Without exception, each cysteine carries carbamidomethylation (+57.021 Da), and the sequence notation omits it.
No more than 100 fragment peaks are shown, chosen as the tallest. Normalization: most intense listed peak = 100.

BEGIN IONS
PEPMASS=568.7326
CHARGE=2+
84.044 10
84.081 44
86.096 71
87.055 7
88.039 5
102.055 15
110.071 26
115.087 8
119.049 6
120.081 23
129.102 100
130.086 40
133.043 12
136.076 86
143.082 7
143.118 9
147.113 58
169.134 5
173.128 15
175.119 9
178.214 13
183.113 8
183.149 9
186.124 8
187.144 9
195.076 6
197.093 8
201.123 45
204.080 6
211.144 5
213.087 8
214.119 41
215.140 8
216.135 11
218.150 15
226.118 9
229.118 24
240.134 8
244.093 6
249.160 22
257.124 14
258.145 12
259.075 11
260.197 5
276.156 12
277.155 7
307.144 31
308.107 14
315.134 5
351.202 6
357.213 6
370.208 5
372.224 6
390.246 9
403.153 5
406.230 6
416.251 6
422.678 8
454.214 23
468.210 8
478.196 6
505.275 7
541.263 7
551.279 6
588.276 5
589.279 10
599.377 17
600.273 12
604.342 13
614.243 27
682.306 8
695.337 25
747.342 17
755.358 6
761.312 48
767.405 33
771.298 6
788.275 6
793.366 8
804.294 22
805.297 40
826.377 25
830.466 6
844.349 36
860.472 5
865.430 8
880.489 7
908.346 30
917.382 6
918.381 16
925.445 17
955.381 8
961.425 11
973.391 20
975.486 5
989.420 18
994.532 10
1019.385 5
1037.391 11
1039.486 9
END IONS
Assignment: VEM(ox)FCFCK
Confidence: firm
Mods: oxidation on M3
Formula: C49H73N11O14S3
Precursor error: +0.5 ppm
Share of listed intensity explained: 37%
Residues the ladder does not order: none
Assignments: 84.044 -> imm. E-H2O; 84.081 -> imm. K-NH3; 102.055 -> imm. E; 120.081 -> imm. F; 129.102 -> y1-H2O+; 130.086 -> y1-NH3+; 133.043 -> imm. C(cam); 147.113 -> y1+; 201.123 -> a2+; 229.118 -> b2+; 307.144 -> y2+; 454.214 -> y3+; 614.243 -> y4+; 761.312 -> y5+; 844.349 -> y6-CH4SO+; 908.346 -> y6+; 973.391 -> y7-CH4SO+; 1019.385 -> y7-H2O+; 1037.391 -> y7+

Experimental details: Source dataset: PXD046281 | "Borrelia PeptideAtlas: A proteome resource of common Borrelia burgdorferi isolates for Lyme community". The sample material stems from Borreliella burgdorferi. Sample conditions: run type: fraction series; strain: B31-5A4; extract: total proteome, high pH reversed-phase fractionation; fraction: fraction 1.